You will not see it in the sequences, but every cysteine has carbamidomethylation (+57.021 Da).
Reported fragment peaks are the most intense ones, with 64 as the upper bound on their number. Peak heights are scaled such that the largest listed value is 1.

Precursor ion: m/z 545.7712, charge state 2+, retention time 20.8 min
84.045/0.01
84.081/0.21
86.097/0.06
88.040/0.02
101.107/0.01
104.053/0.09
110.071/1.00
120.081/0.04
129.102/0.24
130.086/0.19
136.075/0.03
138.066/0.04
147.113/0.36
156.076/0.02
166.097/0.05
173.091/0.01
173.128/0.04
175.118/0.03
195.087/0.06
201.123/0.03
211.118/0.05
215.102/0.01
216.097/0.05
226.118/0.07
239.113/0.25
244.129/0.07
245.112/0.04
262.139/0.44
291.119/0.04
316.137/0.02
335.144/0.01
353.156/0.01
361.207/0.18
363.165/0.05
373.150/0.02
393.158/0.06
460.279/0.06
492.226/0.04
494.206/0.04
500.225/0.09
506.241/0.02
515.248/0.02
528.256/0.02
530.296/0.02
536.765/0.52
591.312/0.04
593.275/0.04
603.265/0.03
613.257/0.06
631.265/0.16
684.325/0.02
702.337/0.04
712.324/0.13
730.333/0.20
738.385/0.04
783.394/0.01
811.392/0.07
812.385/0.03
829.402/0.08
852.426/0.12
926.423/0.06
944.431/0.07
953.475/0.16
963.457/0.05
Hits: {"HTNFMVVDK": "99%"}
Formula: C48H75N13O14S
Error: +0.1 ppm
Matched intensity: 88%
Cleavages seen: 8 of 8
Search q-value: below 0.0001
Protein: V-type proton ATPase subunit F (NEZAVI_LOCUS10823, A0A9P0HHI2)
Location: 37-45
Taxon: Nezara viridula
What each peak is:
mz,ion
84.081,imm. K-NH3
88.040,imm. D
101.107,imm. K
104.053,imm. M
110.071,imm. H
120.081,imm. F
129.102,y1-H2O
130.086,y1-NH3
147.113,y1
211.118,a2
215.102,VD internal
216.097,TN internal
239.113,b2
244.129,y2-H2O
245.112,y2-NH3
262.139,y2
316.137,b5(2+)
335.144,b3-H2O
353.156,b3
361.207,y3
363.165,TNF internal
393.158,NFM internal
460.279,y4
492.226,NFMV internal
494.206,TNFM internal
500.225,b4
536.765,precursor-H2O(2+)
591.312,y5
613.257,b5-H2O
631.265,b5
702.337,a6
712.324,b6-H2O
730.333,b6
738.385,y6
811.392,b7-H2O
829.402,b7
852.426,y7
926.423,b8-H2O
944.431,b8
953.475,y8

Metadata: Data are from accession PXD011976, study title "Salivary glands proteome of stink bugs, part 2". Origin (species): Nezara viridula. Recorded for this sample: material: salivary glands; sex and stage: mature female; extract: soluble protein extract, trypsin digest. Proteins were digested with trypsin. Spectrometer: Q Exactive Plus.